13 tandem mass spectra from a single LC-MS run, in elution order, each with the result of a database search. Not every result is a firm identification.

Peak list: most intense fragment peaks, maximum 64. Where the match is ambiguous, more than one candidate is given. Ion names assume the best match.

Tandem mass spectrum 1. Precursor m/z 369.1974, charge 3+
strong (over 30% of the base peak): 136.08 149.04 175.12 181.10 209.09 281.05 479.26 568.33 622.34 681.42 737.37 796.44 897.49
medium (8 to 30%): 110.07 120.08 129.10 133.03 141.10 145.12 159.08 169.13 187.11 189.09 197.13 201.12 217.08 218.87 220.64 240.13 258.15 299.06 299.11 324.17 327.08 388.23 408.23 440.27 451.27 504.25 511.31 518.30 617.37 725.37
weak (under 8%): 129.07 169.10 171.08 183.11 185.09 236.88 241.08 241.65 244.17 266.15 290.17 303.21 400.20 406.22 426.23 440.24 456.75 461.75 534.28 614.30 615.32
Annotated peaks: 175.12 is y1; 303.21 is y2; 440.27 is y3; 220.64 is y3(2+); 511.31 is y4; 568.33 is y5; 681.42 is y6; 796.44 is y7; 266.15 is y7(3+); 897.49 is y8; 209.09 is b2; 440.24 is y8-18(2+); 181.10 is a2; 110.07 is immonium H
ID: [Gln->pyro-Glu]-QPTDLGAHKR
Conf.: 99%

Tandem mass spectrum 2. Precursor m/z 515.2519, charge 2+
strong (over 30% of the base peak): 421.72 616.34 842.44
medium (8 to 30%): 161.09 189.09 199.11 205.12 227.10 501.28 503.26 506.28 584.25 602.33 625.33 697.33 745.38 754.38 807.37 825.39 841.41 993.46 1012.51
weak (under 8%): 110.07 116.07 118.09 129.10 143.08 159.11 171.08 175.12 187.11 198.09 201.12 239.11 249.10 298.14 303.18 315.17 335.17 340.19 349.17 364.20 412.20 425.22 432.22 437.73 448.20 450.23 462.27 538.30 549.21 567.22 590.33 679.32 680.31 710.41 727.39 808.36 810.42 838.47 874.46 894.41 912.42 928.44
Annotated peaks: 118.09 is y1; 205.12 is y2; 584.25 is b6; 697.33 is b7; 349.17 is b7(2+); 825.39 is b8; 912.42 is b9; 187.11 is y2-18; 315.17 is y3-18; 249.10 is b2-17; 567.22 is b6-17; 679.32 is b7-18; 680.31 is b7-17; 807.37 is b8-18; 808.36 is b8-17; 894.41 is b9-18; 448.20 is b9-17(2+); 110.07 is immonium H
ID: QHSSSGLQSV
Conf.: 90%
Likely co-fragmented peptide: STPEIAEQR [z=2] - 175.12 is y1; 189.09 is b2; 303.18 is y2; 432.22 is y3; 503.26 is y4; 616.34 is y5; 745.38 is y6; 842.44 is y7

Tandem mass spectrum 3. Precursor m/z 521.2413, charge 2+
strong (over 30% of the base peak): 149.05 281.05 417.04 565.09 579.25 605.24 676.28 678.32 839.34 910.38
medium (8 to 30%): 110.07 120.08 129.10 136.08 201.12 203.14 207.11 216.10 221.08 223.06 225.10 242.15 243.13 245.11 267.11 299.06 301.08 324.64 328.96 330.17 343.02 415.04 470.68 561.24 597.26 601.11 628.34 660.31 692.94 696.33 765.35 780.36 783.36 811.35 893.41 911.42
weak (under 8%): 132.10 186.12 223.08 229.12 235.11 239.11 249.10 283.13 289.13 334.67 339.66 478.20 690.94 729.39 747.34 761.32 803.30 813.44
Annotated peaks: 132.10 is y1; 203.14 is y2; 225.10 is b2; 605.24 is b5; 676.28 is b6; 839.34 is b7; 910.38 is b8; 811.35 is a7; 110.07 is immonium H; 136.08 is immonium Y
ID: SHDQHAYAL
Conf.: 85%

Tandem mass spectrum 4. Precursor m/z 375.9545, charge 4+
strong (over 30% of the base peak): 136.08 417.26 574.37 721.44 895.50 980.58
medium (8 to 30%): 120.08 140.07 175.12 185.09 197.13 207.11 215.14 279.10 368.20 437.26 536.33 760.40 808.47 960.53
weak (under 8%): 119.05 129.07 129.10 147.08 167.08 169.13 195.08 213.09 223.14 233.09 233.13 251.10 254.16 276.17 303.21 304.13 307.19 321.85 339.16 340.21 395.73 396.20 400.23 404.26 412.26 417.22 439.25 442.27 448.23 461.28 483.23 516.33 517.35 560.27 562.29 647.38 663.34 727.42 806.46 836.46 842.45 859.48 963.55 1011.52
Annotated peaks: 175.12 is y1; 303.21 is y2; 417.26 is y3; 516.33 is y4; 307.19 is y5(2+); 727.42 is y6; 442.27 is y7(2+); 980.58 is y8; 400.23 is y3-17; 963.55 is y8-17; 215.14 is a2; 368.20 is internal-PRN; 483.23 is internal-DPRN; 136.08 is immonium Y
ID: EIYDPRNPVNKR
Conf.: 99%

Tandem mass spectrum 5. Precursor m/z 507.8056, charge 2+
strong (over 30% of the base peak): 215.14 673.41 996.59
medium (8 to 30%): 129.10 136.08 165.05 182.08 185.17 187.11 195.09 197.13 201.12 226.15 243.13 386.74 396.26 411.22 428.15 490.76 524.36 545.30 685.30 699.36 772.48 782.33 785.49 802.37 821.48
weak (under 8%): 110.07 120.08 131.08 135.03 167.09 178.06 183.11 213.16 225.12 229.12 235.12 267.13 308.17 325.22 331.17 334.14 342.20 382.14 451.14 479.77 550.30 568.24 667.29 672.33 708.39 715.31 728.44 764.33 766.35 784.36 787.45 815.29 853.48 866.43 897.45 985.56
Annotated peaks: 673.41 is y6; 772.48 is y7; 386.74 is y7(2+); 243.13 is b2; 342.20 is b3; 225.12 is b2-18; 215.14 is a2; 325.22 is internal-VPK; 396.26 is internal-PKVA; 524.36 is internal-PKVAK
ID: EIVPKVAKM
Conf.: 75%
Likely co-fragmented peptide: GHLIEKATF [z=2] - 195.09 is b2; 267.13 is y2; 308.17 is b3; 550.30 is b5; 708.39 is y6; 821.48 is y7

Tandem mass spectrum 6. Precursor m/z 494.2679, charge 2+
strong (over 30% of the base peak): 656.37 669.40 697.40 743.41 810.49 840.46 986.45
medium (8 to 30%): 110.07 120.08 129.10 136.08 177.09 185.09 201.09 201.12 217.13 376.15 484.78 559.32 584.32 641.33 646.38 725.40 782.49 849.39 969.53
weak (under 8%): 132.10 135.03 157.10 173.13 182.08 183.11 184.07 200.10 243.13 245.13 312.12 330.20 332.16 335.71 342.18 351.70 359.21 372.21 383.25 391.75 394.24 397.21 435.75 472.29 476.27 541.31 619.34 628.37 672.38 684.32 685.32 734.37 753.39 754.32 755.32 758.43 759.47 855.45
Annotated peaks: 359.21 is y3; 472.29 is y4; 559.32 is y5; 656.37 is y6; 743.41 is y7; 372.21 is y7(2+); 840.46 is y8; 245.13 is b2; 332.16 is b3; 342.18 is y3-17; 541.31 is y5-18; 725.40 is y7-18; 217.13 is a2; 120.08 is immonium F
ID: FPSPSISPR
Conf.: 99%

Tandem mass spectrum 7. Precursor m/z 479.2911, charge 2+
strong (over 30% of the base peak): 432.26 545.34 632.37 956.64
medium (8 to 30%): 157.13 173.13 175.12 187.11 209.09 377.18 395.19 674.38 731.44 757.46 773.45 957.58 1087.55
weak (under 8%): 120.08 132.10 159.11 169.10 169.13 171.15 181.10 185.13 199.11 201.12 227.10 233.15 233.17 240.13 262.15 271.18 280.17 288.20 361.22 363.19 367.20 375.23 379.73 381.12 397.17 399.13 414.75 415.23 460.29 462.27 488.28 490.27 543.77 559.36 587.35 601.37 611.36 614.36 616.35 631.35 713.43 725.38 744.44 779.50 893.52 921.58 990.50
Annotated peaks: 175.12 is y1; 488.28 is y4; 587.35 is y5; 674.38 is y6; 773.45 is y7; 185.13 is b2; 157.13 is a2
ID: AIVSVIAER
Conf.: 90%

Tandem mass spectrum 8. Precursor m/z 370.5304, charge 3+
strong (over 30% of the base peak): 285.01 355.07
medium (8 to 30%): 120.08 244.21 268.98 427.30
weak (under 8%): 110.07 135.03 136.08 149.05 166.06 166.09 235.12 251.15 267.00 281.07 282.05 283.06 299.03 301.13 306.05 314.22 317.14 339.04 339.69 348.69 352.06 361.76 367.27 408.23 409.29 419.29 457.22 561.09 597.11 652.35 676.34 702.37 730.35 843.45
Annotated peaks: 166.09 is y1; 251.15 is b2; 348.69 is b6(2+); 843.45 is b7; 339.69 is b6-18(2+); 110.07 is immonium H; 120.08 is immonium F
ID: IHSRTTFTF
Conf.: 90%

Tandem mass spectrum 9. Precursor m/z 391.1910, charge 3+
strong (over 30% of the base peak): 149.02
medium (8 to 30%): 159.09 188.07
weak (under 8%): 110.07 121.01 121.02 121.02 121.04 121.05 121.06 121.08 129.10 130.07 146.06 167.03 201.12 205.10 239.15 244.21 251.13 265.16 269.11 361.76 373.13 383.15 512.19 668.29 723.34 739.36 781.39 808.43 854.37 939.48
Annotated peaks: 205.10 is y1; 269.11 is b2; 383.15 is b3; 512.19 is b4; 739.36 is b6; 110.07 is immonium H; 159.09 is immonium W
ID: MHNEKVDLW
Conf.: 90%

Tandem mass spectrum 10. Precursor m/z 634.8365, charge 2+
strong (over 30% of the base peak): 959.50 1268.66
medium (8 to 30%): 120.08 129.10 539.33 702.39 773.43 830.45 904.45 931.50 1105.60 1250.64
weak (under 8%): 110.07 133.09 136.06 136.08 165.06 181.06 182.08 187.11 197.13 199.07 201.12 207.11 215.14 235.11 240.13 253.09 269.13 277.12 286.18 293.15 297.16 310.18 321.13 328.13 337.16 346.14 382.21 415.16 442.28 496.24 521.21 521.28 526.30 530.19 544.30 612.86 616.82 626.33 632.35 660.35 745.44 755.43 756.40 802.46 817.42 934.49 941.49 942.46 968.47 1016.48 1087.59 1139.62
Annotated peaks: 182.08 is y1; 310.18 is y2; 496.24 is y4; 1139.62 is y9; 660.35 is b5; 773.43 is b6; 830.45 is b7; 959.50 is b8; 1087.59 is b9; 544.30 is b9(2+); 293.15 is y2-17; 382.21 is b3-17; 755.43 is b6-18; 941.49 is b8-18; 942.46 is b8-17; 215.14 is a2; 632.35 is a5; 745.44 is a6; 802.46 is a7; 931.50 is a8; 626.33 is precursor-17(2+); 1268.66 is precursor; 120.08 is immonium F; 136.08 is immonium Y
ID: EIRNFLGEKY
Conf.: 99%

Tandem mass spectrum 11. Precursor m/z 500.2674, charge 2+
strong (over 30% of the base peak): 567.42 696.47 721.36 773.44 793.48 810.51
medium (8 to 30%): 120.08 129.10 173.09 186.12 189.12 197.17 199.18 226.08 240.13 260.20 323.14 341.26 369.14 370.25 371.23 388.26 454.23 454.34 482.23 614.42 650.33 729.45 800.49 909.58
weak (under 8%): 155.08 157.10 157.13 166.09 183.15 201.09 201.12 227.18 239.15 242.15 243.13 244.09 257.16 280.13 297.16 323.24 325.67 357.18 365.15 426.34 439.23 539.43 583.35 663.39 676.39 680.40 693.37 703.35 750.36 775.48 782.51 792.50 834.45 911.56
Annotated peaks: 166.09 is y1; 439.23 is b4; 650.33 is b6; 325.67 is b6(2+); 721.36 is b7; 834.45 is b8; 703.35 is b7-18; 693.37 is a7; 120.08 is immonium F
ID: THISPNAIF
Conf.: 90%

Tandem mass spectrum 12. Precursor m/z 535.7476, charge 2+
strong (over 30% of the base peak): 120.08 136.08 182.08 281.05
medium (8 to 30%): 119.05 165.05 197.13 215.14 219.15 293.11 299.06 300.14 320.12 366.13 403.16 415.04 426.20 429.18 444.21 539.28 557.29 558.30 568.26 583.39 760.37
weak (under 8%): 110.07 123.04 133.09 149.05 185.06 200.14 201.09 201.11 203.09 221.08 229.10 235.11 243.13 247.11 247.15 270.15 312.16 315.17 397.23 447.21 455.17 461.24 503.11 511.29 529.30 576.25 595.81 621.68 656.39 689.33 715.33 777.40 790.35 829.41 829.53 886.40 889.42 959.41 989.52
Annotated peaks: 182.08 is y1; 247.15 is b2; 461.24 is b4; 558.30 is b5; 689.33 is b6; 760.37 is b7; 889.42 is b8; 293.11 is y2-18; 219.15 is a2; 300.14 is internal-PMA; 312.16 is internal-VDP; 429.18 is internal-PMAE; 120.08 is immonium F; 136.08 is immonium Y
ID: FVVDPMAEY
Conf.: 99%

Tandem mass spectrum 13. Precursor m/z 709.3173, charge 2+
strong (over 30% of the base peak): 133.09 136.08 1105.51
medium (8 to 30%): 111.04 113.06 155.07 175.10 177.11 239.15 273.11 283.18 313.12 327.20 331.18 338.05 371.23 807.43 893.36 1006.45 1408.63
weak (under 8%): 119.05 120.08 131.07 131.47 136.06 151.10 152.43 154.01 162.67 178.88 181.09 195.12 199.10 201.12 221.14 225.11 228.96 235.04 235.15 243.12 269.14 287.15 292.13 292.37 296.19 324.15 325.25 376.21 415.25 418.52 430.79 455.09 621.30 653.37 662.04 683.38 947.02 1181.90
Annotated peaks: 313.12 is y2; 324.15 is b2; 893.36 is b6; 1006.45 is b7; 1105.51 is b8; 136.08 is immonium Y
ID: WHQYYDIVYM
Conf.: 90%

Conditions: The sample was prepared from Homo sapiens. Sample preparation did not include digestion with a protease. What were the spectra measured on? Orbitrap Ascend.